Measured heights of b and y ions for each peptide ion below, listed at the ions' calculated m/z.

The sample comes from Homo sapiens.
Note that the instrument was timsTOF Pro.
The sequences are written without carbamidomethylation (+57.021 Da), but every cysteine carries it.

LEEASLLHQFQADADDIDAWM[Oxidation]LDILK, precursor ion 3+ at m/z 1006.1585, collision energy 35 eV
443.2137 = 630 b4, 488.3079 = 436 y4, 648.8328 = 914 b11 2+, 741.8648 = 54 b13 2+, 834.8969 = 884 b15 2+, 998.4720 = 999 y17 2+, 1006.4658 = 563 b18 2+

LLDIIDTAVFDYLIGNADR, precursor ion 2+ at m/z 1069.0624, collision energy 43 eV
455.2864 = 999 b4, 532.2474 = 928 y5, 568.3705 = 776 b5, 645.3315 = 858 y6, 784.4451 = 658 b7, 855.4822 = 388 b8, 1036.5059 = 870 y9, 1183.5742 = 752 y10,
1379.7094 = 106 b12

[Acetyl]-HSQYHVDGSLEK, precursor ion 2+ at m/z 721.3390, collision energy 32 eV
267.1088 = 394 b2, 395.1674 = 999 b3, 648.3199 = 289 y6, 1047.5105 = 305 y9, 1175.5691 = 461 y10, 1295.5651 = 344 b11

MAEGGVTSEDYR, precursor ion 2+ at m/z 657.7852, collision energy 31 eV
332.1275 = 608 b3, 338.1823 = 999 y2, 389.1489 = 646 b4, 453.2092 = 654 y3, 545.2388 = 796 b6, 582.2518 = 856 y4, 646.2865 = 683 b7, 669.2839 = 353 y5,
770.3315 = 683 y6, 862.3611 = 421 b9, 869.4000 = 593 y7, 926.4214 = 421 y8, 977.3881 = 421 b10, 983.4429 = 579 y9, 1112.4855 = 841 y10, 1183.5226 = 270 y11

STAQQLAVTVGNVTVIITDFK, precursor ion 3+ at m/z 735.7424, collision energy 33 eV
368.7156 = 999 y6 2+, 409.2082 = 902 y3, 516.2413 = 786 b5, 623.3399 = 524 y5, 700.3624 = 514 b7, 799.4308 = 485 b8, 835.4924 = 495 y7, 900.4785 = 582 b9,
936.5400 = 863 y8, 1170.6113 = 873 b12

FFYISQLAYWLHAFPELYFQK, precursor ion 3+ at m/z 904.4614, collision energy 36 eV
295.1441 = 385 b2, 458.2074 = 416 b3, 462.7449 = 999 y7 2+, 571.2915 = 572 b4, 585.3031 = 453 y4, 640.3271 = 645 y10 2+, 871.4405 = 468 y13 2+, 906.9590 = 578 y14 2+,
963.5011 = 468 y15 2+, 1027.5304 = 140 y16 2+, 1071.0464 = 302 y17 2+, 1071.5509 = 375 y8, 1127.5884 = 198 y18 2+, 1209.1201 = 161 y19 2+, 1283.1357 = 510 b20 2+

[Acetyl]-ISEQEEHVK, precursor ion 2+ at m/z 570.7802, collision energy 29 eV
500.2351 = 999 b4, 629.2777 = 854 b5, 898.4265 = 699 y7, 985.4585 = 781 y8, 994.4476 = 618 b8

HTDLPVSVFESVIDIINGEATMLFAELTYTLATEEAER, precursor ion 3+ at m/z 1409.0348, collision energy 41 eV
504.2412 = 363 y4, 633.2839 = 468 y5, 663.3461 = 503 b6, 712.8746 = 726 b13 2+, 734.3315 = 342 y6, 805.3687 = 999 y7, 849.4465 = 740 b8, 883.4722 = 545 b16 2+,
1019.5004 = 349 y9, 1182.5637 = 957 y10, 1350.6831 = 293 b25 2+, 1415.2043 = 349 b26 2+

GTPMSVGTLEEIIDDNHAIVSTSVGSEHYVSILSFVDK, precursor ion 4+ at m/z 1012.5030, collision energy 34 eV
387.1697 = 819 b4, 474.2017 = 999 b5, 573.2701 = 581 b6, 595.3086 = 188 y5, 630.2916 = 966 b7, 731.3392 = 819 b8, 762.3907 = 802 y13 2+, 844.4233 = 500 b9,
973.4659 = 876 b10

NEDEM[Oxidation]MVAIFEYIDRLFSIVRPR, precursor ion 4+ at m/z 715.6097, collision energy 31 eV
244.0928 = 632 b2, 359.1198 = 709 b3, 488.1623 = 521 b4, 572.3591 = 819 y9 2+, 635.1978 = 521 b5, 766.2382 = 845 b6, 832.4676 = 973 y13 2+, 865.3066 = 188 b7,
874.5258 = 512 y7, 906.0018 = 623 y14 2+, 962.5438 = 709 y15 2+, 998.0624 = 999 y16 2+, 1216.5792 = 563 b20 2+

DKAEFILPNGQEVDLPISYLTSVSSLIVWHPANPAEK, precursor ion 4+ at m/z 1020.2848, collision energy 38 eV
315.1663 = 289 b3, 574.7960 = 556 y10 2+, 629.3253 = 246 y6, 671.8355 = 256 b12 2+, 704.3614 = 572 b6, 721.3698 = 283 b13 2+, 726.3781 = 556 y7, 774.9121 = 310 y14 2+,
778.8832 = 700 b14 2+, 817.4454 = 935 b7, 824.4463 = 390 y15 2+, 835.4252 = 534 b15 2+, 867.9623 = 534 y16 2+, 918.4861 = 657 y17 2+, 940.4937 = 507 b17 2+, 975.0282 = 785 y18 2+,
1056.5598 = 999 y19 2+, 1122.0834 = 363 b20 2+, 1148.5847 = 465 y10, 1156.6179 = 219 y21 2+, 1205.1443 = 182 y22 2+, 1319.1998 = 443 y24 2+, 1342.6638 = 310 b12

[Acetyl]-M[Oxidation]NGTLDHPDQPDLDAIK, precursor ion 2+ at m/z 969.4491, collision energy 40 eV
462.1653 = 779 b4, 559.3450 = 689 y5, 771.4247 = 999 y7, 827.3352 = 530 b7, 899.4833 = 401 y8, 1039.4149 = 545 b9, 1111.5630 = 764 y10, 1167.4735 = 620 b10,
1248.6219 = 477 y11

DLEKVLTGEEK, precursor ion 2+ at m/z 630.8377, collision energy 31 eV
229.1183 = 472 b2, 276.1554 = 461 y2, 358.1609 = 999 b3, 486.2558 = 505 b4, 585.3243 = 633 b5, 775.4196 = 749 y7, 856.4775 = 566 b8, 903.5146 = 427 y8,
985.5201 = 660 b9, 1032.5571 = 294 y9

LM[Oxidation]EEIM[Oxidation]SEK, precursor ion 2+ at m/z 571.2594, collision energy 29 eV
261.1267 = 638 b2, 363.1874 = 999 y3, 390.1693 = 495 b3, 510.2228 = 799 y4, 519.2119 = 980 b4, 623.3069 = 828 y5, 632.2960 = 609 b5, 752.3495 = 904 y6,
779.3314 = 552 b6, 881.3921 = 676 y7, 995.4060 = 438 b8, 1028.4275 = 228 y8